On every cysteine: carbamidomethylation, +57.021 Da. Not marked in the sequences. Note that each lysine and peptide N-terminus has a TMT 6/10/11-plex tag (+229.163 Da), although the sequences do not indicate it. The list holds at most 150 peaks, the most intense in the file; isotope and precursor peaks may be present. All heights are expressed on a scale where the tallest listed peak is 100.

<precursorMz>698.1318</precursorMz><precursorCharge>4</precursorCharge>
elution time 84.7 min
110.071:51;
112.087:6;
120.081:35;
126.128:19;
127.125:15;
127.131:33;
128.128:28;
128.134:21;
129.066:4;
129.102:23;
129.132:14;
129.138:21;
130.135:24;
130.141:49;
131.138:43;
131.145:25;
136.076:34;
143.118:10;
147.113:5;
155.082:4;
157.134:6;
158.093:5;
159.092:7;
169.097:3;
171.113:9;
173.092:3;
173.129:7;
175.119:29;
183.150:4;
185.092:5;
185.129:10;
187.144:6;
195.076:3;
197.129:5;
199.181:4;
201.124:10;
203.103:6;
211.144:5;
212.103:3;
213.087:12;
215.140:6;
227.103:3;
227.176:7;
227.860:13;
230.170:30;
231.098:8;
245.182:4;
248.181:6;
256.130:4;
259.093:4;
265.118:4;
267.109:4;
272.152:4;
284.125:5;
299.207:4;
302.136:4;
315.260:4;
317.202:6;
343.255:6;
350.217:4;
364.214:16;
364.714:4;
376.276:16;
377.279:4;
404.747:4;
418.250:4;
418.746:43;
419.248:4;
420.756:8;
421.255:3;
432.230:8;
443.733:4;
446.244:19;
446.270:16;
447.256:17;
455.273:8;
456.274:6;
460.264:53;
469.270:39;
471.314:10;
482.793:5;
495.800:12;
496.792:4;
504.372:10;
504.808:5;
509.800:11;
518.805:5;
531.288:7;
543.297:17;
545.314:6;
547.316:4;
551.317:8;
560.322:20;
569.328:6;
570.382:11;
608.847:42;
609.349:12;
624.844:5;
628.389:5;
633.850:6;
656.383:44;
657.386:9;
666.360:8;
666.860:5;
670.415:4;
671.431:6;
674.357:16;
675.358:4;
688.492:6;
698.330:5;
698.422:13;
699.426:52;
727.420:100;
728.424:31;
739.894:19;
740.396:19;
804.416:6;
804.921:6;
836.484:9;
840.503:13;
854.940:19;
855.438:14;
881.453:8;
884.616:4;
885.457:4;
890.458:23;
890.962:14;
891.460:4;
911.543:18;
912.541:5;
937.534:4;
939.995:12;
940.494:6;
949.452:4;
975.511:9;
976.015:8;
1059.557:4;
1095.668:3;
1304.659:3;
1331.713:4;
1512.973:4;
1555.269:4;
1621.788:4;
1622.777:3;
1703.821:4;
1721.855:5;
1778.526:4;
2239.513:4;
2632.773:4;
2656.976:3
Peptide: SEPLAIAVATEFDAQKENIER 99%
PTMs: only the fixed ones
Elemental formula: C117[13C]8H203N29[15N]2O40
Theoretical neutral mass: 2788.5013 Da
Precursor error: -1.1 ppm
Intensity explained: 54%
Bonds covered: 15 of 20
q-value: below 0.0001
Residues the ladder does not order: A14-E17, N18-E20
Interpreted peaks:
112.087 → immonium R-17
120.081 → immonium F
126.128 → reporter ion
127.125 → reporter ion
127.131 → reporter ion
128.128 → reporter ion
128.134 → reporter ion
129.132 → reporter ion
129.138 → reporter ion
130.135 → reporter ion
130.141 → reporter ion
131.138 → reporter ion
131.145 → reporter ion
158.093 → y1-17
175.119 → y1
230.170 → cleaved tag
284.125 → internal-ATE-18
302.136 → internal-ATE
317.202 → b1
418.250 → a2
446.244 → b2
531.288 → y4
543.297 → b3
608.847 → y8^2
609.349 → y8^2 M+1
628.389 → a4
656.383 → b4
657.386 → b4 M+1
666.360 → y9^2
666.860 → y9^2 M+1
699.426 → a5
727.420 → b5
728.424 → b5 M+1
739.894 → y10^2
740.396 → y10^2 M+1
804.416 → y11^2
804.921 → y11^2 M+1
840.503 → b6
854.940 → y12^2
855.438 → y12^2 M+1
881.453 → y13-18^2
890.458 → y13^2
890.962 → y13^2 M+1
891.460 → y13^2 M+2
911.543 → b7
912.541 → b7 M+1
939.995 → y14^2
940.494 → y14^2 M+1
975.511 → y15^2
976.015 → y15^2 M+1
1331.713 → y9

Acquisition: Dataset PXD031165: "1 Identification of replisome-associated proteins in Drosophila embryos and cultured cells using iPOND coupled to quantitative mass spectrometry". Organism(s): Drosophila melanogaster. The peptides result from digestion with trypsin. Spectra were acquired by HCD fragmentation.